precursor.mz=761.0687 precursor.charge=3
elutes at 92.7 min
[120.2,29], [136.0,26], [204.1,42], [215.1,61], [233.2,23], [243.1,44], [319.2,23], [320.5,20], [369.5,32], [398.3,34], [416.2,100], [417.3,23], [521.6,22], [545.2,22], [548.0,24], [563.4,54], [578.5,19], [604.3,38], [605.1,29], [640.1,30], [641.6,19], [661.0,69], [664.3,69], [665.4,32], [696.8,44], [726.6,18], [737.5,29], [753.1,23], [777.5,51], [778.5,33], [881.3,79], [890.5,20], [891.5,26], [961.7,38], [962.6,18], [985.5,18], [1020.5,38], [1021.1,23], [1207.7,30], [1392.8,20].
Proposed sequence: IEYDPNRTAFIALITFPDGK (high)
Mods: none
Chemical formula: C106H161N25O31
Calculated monoisotopic mass: 2280.1790 Da
Explained intensity: 73%
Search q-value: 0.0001
Protein match: Large ribosomal subunit protein uL2 (rplB, A9W4Q4)
Position in protein: 82-101
Organism: Methylorubrum extorquens
Order not fixed by the main ion series: I1-E2, Y3-D4, P5-F10, G19-K20
Fragment ions: 204.1: y2 | 319.2: y3 | 416.2: y4 | 563.4: y5 | 664.3: y6 | 777.5: y7 | 890.5: y8 | 961.7: y9 | 881.3: y16 2+ | 1020.5: y18 2+ | 243.1: b2 | 1207.7: b10 | 604.3: b10 2+ | 661.0: b11 2+ | 696.8: b12 2+ | 753.1: b13 2+ | 398.3: y4-H2O | 215.1: a2 | 120.2: imm. F | 136.0: imm. Y | 417.3: y4 iso1 | 665.4: y6 iso1 | 778.5: y7 iso1 | 962.6: y9 iso1

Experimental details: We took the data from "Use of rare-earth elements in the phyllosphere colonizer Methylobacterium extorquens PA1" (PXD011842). Derived from Methylorubrum extorquens PA1. The sample: strain: PA1; material: bacterial cells. The protease here was trypsin. Mass spectrometer Orbitrap Fusion, fragmentation HCD. Low-resolution MS/MS; allow 0.5 m/z on fragment masses.